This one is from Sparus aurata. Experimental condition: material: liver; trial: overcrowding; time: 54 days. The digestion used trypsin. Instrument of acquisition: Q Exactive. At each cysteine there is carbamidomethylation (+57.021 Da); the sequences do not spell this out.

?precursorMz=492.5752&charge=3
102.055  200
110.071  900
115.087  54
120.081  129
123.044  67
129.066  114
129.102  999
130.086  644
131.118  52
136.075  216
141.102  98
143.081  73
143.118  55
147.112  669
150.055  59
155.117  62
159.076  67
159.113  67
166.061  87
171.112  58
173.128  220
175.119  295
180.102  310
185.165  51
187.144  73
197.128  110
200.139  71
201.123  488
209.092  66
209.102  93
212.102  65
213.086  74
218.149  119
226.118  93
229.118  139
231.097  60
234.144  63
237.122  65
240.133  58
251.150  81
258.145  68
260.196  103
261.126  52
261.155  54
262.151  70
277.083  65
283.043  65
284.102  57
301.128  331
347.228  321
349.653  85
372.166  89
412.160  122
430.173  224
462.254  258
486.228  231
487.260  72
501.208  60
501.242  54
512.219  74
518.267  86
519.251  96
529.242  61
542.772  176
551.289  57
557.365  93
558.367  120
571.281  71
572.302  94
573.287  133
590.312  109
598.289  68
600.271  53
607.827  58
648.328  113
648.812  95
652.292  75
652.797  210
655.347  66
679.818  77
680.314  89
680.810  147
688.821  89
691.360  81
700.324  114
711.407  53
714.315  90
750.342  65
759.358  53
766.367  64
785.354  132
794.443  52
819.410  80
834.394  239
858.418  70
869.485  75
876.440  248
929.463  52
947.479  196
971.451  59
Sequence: VEYHAGGATQN(deam)SIK - high
Theoretical neutral mass: 1474.7052 Da | Precursor mass error: -1.0 ppm | Intensity explained: 58% | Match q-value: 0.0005 | Species: Sparus aurata | Observed mass: 1474.704 Da
Interpreted peaks:
102.055 immonium E
110.071 immonium H
129.066 int(AG)
129.102 y1-H2O
130.086 y1-NH3
136.075 immonium Y
147.112 y1
201.123 a2
209.102 int(HA)
229.118 b2
260.196 y2
301.128 int(YH)
347.228 y3
372.166 int(YHA)
412.160 int(EYH-H2O)
430.173 int(EYH)
462.254 y4
501.208 int(EYHA)
501.242 a4
529.242 b4
542.772 y11(2+)
572.302 y5-H2O
573.287 y5-NH3
590.312 y5
600.271 b5
679.818 y13-H2O(2+)
680.314 y13-NH3(2+)
680.810 y13-NH3(2+) M+1
688.821 y13(2+)
691.360 y6
714.315 b7
785.354 b8
819.410 y8
876.440 y9
929.463 y10-H2O
947.479 y10